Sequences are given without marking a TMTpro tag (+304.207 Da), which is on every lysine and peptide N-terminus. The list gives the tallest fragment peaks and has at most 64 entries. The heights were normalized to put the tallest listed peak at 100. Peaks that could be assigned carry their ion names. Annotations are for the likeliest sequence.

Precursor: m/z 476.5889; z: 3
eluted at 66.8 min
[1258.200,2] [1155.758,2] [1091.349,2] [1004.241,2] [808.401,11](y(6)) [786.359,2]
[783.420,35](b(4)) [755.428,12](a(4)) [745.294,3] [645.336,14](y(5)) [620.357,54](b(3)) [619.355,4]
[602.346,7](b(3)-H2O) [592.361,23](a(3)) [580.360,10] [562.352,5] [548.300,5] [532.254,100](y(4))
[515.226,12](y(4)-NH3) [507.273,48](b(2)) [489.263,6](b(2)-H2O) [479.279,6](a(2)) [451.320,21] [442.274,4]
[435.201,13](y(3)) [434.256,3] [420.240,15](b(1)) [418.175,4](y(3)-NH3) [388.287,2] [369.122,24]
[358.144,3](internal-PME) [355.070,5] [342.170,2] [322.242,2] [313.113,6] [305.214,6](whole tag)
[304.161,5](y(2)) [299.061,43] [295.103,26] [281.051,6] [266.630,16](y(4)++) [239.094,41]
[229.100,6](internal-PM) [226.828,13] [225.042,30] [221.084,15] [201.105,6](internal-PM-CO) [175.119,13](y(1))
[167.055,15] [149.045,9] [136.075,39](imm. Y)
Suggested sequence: DSIYIPMER
Estimated probability: 99%
PTMs: only the fixed ones | Formula: C57[13C]7H103N13[15N]2O19S | Monoisotopic mass: 1426.7451 Da | Precursor mass error: -0.2 ppm | Cleavages seen: 8 of 8 | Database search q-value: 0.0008 | Order not shown by the fragments: none

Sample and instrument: Cleavage enzyme: trypsin. Measured on Orbitrap Fusion Lumos.